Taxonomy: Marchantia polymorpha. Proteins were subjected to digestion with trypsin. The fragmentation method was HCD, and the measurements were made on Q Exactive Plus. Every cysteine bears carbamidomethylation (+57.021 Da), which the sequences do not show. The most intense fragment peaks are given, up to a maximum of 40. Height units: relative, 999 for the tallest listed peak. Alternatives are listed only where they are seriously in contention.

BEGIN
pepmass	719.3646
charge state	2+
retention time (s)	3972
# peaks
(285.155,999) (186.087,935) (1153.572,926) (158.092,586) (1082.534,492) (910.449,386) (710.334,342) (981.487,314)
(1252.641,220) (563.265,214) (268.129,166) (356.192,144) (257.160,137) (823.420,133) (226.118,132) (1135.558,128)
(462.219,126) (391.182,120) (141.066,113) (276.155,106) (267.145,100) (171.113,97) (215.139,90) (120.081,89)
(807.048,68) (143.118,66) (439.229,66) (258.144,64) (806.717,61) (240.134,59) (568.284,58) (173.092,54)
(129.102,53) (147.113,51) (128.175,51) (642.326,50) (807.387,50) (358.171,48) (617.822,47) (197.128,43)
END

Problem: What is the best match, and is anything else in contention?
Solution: NAVATASIFTADEK, 0.99

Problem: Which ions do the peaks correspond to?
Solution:
m/z 120.081: immonium F
m/z 129.102: y1-H2O
m/z 143.118: AV-CO internal
m/z 147.113: y1
m/z 158.092: a2
m/z 171.113: AV internal
m/z 173.092: AT internal
m/z 186.087: b2
m/z 257.160: a3
m/z 258.144: y2-H2O
m/z 267.145: b3-H2O
m/z 268.129: b3-NH3
m/z 276.155: y2
m/z 285.155: b3
m/z 356.192: b4
m/z 391.182: y3
m/z 439.229: b5-H2O
m/z 462.219: y4
m/z 563.265: y5
m/z 568.284: y11-H2O²⁺
m/z 617.822: y12-H2O²⁺
m/z 710.334: y6
m/z 823.420: y7
m/z 910.449: y8
m/z 981.487: y9
m/z 1082.534: y10
m/z 1135.558: y11-H2O
m/z 1153.572: y11
m/z 1252.641: y12

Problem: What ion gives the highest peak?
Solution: The peak at m/z 285.155 is b3: the first 3 residues (NAV), charge 1+.

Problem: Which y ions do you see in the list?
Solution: y1, y2, y3, y4, y5, y6, y7, y8, y9, y10, y11 and y12.

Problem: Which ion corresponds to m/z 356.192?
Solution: The ion observed at m/z 356.192 is b4. It represents the first 4 residues (NAVA), charge 1+.

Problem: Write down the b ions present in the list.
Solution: b2, b3 and b4.